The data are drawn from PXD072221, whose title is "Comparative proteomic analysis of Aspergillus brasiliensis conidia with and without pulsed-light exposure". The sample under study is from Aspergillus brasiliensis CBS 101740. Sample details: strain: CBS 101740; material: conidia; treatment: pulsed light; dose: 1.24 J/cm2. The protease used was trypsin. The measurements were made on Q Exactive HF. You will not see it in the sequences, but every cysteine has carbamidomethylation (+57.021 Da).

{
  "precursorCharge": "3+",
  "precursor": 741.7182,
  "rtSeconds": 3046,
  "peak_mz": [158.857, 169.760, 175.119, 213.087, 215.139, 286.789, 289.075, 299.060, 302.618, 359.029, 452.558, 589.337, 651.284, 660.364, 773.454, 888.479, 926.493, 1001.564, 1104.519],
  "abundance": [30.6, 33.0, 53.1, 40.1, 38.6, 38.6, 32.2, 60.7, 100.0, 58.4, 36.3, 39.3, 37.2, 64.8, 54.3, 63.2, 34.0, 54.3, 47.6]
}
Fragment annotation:
y6: 660.364
y8: 888.479
y9: 1001.564
y7: 773.454
y1: 175.119
y5: 589.337
b6: 651.284
First choice: ANNHDVSKQDLLDLAVVSER
Estimated confidence: 0.90
Also possible: none
Calculated mass: 2222.1291 Da | Species: Aspergillus brasiliensis | Precursor neutral mass: 2222.133 Da | Order taken from the database: A1-V6, S7-L11, V16-E19